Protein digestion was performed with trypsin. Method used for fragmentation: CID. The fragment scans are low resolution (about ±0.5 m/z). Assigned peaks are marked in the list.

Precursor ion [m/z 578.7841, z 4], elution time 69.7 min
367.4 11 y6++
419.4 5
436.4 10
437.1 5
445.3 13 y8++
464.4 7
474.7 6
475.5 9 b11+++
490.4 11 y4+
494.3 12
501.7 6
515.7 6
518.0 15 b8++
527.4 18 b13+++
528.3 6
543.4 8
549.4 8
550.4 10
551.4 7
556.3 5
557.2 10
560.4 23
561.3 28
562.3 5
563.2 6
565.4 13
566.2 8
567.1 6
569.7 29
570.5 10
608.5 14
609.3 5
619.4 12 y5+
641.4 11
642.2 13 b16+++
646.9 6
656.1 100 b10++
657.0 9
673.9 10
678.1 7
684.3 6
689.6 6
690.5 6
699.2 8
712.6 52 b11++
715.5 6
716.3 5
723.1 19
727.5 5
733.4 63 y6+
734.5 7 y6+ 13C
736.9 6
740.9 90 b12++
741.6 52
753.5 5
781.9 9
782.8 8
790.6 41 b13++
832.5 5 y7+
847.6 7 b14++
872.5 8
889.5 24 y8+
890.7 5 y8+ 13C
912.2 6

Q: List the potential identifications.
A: DKHVDEYFEFIGVNETLEK - 0.99